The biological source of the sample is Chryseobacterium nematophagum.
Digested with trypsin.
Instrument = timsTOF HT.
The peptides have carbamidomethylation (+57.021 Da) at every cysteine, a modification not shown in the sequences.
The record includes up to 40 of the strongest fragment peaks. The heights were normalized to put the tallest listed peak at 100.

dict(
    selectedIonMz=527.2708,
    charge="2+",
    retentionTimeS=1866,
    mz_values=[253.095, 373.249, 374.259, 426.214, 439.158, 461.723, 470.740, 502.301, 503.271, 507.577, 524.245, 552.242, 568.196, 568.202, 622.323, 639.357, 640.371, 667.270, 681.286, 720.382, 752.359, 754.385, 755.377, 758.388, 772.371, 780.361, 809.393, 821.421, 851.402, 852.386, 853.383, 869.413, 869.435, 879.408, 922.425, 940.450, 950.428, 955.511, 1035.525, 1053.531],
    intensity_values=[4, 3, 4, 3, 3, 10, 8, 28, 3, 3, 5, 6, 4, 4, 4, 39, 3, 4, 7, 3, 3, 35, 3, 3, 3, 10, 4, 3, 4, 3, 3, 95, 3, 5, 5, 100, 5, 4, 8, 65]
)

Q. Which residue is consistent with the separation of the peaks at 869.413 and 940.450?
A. Gap: 71.037 | Match: alanine (A) | Residue mass: 71.037

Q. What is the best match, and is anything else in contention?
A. IADDHEVVR
Confidence: confident

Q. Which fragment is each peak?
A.
253.095 internal DH
439.158 internal ADDH
461.723 y8-H2O++
502.301 y4
524.245 a5
552.242 b5
639.357 y5
681.286 b6
752.359 a7
754.385 y6
780.361 b7
851.402 y7-H2O
852.386 y7-NH3
853.383 y7-NH3 isotope
869.413 y7
940.450 y8
1053.531 precursor